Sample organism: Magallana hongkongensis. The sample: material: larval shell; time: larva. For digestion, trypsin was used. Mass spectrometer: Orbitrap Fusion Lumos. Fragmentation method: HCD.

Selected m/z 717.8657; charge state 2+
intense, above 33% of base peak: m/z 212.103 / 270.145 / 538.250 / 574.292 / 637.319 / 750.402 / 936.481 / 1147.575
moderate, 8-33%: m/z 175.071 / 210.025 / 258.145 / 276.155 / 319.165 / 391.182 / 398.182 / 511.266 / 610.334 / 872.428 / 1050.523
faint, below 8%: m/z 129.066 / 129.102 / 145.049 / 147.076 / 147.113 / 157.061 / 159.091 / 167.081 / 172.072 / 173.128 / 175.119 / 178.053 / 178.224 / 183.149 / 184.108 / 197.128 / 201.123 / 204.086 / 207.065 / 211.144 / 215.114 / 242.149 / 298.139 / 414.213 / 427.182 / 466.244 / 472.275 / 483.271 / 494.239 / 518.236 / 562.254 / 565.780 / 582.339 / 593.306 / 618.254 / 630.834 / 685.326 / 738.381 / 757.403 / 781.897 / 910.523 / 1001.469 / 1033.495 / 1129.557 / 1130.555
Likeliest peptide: SSLPNWLVFDEK
Estimated probability: 0.99
Modified residues: none | Error: -1.6 ppm | Explained intensity: 78% | Bond coverage: 10 of 11 | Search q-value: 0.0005 | Neutral mass: 1433.717 Da | Order taken from the database: none
Peak labels:
y1-H2O: 129.102
a2: 147.076
y1: 147.113
b2-H2O: 157.061
imm(W): 159.091
internal SL-CO: 173.128
b2: 175.071
internal LP-CO: 183.149
internal PN-CO: 184.108
internal SL: 201.123
internal LP: 211.144
internal PN: 212.103
y2-H2O: 258.145
b3-H2O: 270.145
y2: 276.155
y3: 391.182
internal PNW: 398.182
internal NWL: 414.213
internal LPNW: 511.266
y4: 538.250
y9-NH3^2: 565.780
y9^2: 574.292
internal PNWLV: 610.334
y10^2: 630.834
y5: 637.319
b6: 685.326
y6: 750.402
internal PNWLVF: 757.403
y7: 936.481
y8-NH3: 1033.495
y8: 1050.523
y9-H2O: 1129.557
y9-NH3: 1130.555
y9: 1147.575